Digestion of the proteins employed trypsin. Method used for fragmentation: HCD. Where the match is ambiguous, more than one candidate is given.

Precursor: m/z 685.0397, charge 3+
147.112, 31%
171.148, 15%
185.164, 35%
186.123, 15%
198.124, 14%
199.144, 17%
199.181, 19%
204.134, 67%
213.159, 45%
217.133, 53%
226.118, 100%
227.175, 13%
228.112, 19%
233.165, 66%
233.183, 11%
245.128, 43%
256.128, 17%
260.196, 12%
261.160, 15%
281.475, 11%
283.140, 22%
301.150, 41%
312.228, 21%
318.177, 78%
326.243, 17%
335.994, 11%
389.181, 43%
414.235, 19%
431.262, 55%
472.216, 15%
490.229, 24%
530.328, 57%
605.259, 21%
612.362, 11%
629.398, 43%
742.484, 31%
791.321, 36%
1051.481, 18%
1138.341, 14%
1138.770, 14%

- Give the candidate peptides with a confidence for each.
  FLPQYTDADFILVVLNGK
ID confidence: secure, 99%

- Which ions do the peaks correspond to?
  y1+ = 147.112, internal-VV-CO = 171.148, internal-LV-CO = 185.164, y2-H2O+ = 186.123, internal-PQ-CO = 198.124, internal-VV = 199.144, internal-IL-CO = 199.181, y2+ = 204.134, internal-LV = 213.159, internal-PQ = 226.118, internal-IL = 227.175, a2+ = 233.165, b2+ = 261.160, y3-NH3+ = 301.150, internal-LVV = 312.228, y3+ = 318.177, internal-ILV = 326.243, internal-PQY = 389.181, y4-NH3+ = 414.235, y4+ = 431.262, internal-PQYT = 490.229, y5+ = 530.328, internal-PQYTD = 605.259, y6-NH3+ = 612.362, y6+ = 629.398, y7+ = 742.484, b9+ = 1051.481

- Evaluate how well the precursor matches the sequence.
  We calculate m/z 685.0383, so the error is +2.0 ppm.

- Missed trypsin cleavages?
  The peptide contains none.

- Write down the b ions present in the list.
  b2 and b9.

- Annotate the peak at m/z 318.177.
  The annotation at m/z 318.177 is y3+, which stands for the last 3 residues (NGK), charge 1+.